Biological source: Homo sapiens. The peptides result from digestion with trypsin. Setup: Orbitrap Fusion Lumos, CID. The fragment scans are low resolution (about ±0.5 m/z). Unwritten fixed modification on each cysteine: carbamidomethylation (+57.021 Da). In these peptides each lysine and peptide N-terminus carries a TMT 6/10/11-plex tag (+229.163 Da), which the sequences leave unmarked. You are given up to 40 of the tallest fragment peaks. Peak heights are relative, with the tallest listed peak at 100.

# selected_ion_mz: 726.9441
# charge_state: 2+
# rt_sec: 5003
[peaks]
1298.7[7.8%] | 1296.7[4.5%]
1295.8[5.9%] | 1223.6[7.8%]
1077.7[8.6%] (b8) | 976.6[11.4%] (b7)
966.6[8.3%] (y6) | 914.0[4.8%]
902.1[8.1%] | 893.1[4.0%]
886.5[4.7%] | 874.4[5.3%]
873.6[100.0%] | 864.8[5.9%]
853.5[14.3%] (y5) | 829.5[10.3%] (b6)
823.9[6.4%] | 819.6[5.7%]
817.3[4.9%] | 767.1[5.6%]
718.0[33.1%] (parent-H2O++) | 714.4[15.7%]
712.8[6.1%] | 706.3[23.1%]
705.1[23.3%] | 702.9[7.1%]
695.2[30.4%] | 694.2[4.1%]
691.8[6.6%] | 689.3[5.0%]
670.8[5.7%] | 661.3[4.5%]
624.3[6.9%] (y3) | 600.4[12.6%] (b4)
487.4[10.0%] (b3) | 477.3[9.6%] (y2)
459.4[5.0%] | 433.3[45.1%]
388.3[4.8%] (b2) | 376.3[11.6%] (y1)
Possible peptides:
#1 TGVLTQFTK (confidence 99%)
Mods: only the fixed ones; Precursor mass error: -1.2 ppm; Matched intensity: 28%; Bonds covered: 6 of 8; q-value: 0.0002; Protein: Protocadherin Fat 2 (FAT2, Q9NYQ8); Protein positions: 673-681; Protein's organism: Homo sapiens; Neutral mass: 1451.874 Da; Stretches of unproven order: T1-G2, T5-Q6